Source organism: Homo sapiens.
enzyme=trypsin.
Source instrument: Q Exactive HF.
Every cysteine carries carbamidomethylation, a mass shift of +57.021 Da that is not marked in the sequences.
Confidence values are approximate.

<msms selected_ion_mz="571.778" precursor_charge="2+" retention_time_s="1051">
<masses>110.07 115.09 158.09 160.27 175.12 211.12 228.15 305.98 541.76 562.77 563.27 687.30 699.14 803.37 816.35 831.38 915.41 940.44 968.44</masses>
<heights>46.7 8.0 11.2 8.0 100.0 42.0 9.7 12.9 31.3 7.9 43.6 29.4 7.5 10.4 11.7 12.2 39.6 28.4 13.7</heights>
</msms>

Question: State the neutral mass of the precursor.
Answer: M = (m/z − 1.00728) × 2 = 1141.541 Da.

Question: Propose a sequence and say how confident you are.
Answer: ARVECQSHR (99%)

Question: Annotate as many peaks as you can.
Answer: 175.12 (y1) | 110.07 (Imm-H) | 563.27 (precursor-17(2+)) | 211.12 (b2-17) | 915.41 (y7) | 687.30 (y5) | 940.44 (a8) | 968.44 (b8) | 831.38 (b7) | 816.35 (y6) | 158.09 (y1-17) | 228.15 (b2) | 562.77 (precursor-18(2+))

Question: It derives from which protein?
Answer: Proteasome subunit alpha type-7 (PSMA7, O14818), residues 87 to 95.

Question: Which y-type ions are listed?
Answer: y1, y5, y6 and y7.

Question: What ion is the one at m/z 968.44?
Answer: The ion b8 accounts for m/z 968.44: the first 8 residues (ARVECQSH), charge 1+.

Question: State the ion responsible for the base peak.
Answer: At m/z 175.12 the ion is y1, which denotes the last residue (R), charge 1+.